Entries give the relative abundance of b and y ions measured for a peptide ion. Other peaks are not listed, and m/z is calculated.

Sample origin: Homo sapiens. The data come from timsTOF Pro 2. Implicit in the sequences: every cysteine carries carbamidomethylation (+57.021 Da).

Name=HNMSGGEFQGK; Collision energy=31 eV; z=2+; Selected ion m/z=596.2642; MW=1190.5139
peak,m/z,Abund (%),ion
1,252.109,33,b2
2,332.193,100,y3
3,383.150,91,b3
4,470.182,81,b4
5,479.261,67,y4
6,527.203,18,b5
7,584.225,15,b6
8,608.304,61,y5
9,665.325,37,y6
10,713.267,67,b7
11,722.347,54,y7
12,809.379,16,y8
13,860.336,31,b8
14,940.419,16,y9
15,988.394,42,b9
16,1045.416,40,b10
17,1054.462,18,y10

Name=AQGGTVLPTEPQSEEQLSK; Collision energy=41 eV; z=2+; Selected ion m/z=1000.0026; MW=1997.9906
peak,m/z,Abund (%),ion
1,415.194,100,b5
2,475.287,21,y4
3,514.262,45,b6
4,627.346,96,b7
5,733.373,51,y6
6,1045.516,51,y9
7,1266.632,21,b13
8,1372.659,23,y12

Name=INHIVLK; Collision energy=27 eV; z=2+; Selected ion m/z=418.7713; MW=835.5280
peak,m/z,Abund (%),ion
1,228.134,43,b2
2,260.197,21,y2
3,359.265,58,y3
4,365.193,100,b3
5,472.349,37,y4
6,478.277,33,b4
7,577.346,45,b5
8,609.408,31,y5
9,690.430,57,b6
10,723.451,45,y6